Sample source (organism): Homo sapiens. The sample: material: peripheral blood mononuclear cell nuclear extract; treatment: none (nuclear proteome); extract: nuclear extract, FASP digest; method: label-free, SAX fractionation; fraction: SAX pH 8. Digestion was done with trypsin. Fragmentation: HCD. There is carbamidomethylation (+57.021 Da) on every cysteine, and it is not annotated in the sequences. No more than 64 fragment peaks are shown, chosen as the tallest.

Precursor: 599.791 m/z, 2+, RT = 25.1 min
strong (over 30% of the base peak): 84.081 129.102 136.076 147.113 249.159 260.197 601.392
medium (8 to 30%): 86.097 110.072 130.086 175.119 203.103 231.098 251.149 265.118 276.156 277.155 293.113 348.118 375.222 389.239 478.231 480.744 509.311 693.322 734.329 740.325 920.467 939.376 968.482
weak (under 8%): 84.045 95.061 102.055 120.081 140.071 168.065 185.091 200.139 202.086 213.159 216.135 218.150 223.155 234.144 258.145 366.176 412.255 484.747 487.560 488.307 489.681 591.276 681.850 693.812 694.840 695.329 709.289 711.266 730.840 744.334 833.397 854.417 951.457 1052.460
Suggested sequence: TENNDHIN[+0.9840]LK
Estimated confidence: very high, 99%
Theoretical neutral mass: 1197.5626 Da | Protein: Small ubiquitin-related modifier 2 (SUMO2, P61956) | Organism: Homo sapiens | Observed mass: 1197.567 Da | Order taken from the database: T1-E2, N3-H6
What each peak is:
147.113 y1
260.197 y2
375.222 y3
488.307 y4
968.482 y8
484.747 y8²⁺
231.098 b2
711.266 b6
939.376 b8
1052.460 b9
129.102 y1-H2O
130.086 y1-NH3
951.457 y8-NH3
203.103 a2
591.276 p-NH3²⁺
366.176 internal-DHI
84.045 immonium E-H2O
84.081 immonium K-NH3
86.097 immonium L/I
102.055 immonium E
110.072 immonium H